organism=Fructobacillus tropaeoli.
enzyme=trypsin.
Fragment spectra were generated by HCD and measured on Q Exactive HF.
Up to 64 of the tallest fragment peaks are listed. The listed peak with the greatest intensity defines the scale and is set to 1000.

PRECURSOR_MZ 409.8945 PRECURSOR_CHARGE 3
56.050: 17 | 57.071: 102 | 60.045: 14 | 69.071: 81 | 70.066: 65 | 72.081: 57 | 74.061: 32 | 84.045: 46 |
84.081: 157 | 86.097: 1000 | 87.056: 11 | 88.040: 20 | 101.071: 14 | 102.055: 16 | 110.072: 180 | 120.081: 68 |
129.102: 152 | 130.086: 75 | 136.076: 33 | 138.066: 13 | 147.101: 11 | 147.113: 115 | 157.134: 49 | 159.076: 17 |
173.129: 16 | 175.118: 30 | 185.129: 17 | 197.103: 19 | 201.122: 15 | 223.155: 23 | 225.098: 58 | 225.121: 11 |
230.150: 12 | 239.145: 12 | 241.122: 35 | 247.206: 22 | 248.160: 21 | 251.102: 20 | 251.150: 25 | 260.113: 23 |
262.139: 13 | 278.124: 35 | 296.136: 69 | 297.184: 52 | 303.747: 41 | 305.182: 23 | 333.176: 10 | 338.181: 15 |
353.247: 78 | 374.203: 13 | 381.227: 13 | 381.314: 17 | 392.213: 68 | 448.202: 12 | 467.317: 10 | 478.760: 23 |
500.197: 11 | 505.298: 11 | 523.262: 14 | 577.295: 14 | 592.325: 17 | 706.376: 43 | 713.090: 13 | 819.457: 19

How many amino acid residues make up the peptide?
It contains 12 residues.

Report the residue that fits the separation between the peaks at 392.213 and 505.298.
Spacing 113.085 -> leucine or isoleucine (L/I), residue mass 113.084.

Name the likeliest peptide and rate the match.
IASHLNSLSGTK
Assignment confidence: 99%

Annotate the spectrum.
ion	m/z
L/I immonium	86.097
H immonium	110.072
K-NH3 immonium	84.081
y1-H2O	129.102
y1	147.113
y1-NH3	130.086
int ASH	296.136
y4	392.213
int SH	225.098
a2	157.134
y7	706.376
int ASH-H2O	278.124
y1++	74.061
int HL	251.150
y3	305.182
y9++	478.760
int HL-CO	223.155
y2	248.160
int SH-CO	197.103
y8	819.457
int AS	159.076
y6	592.325
b2	185.129
int SL-CO	173.129
int SHL	338.181
int SL	201.122
S immonium	60.045
y4-H2O	374.203
y2-H2O	230.150
N immonium	87.056
y5	505.298

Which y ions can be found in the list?
y1, y2, y3, y4, y5, y6, y7, y8 and y9.

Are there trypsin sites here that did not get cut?
No.

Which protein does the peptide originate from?
MMPL/SSD domain (R53137_KAKDMLNK_01120, A0ABM9MXN6), residues 435 to 446 (other genes whose proteins hold it: 1).

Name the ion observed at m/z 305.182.
Peak at m/z 305.182, assigned y3: the last 3 residues (GTK), charge 1+.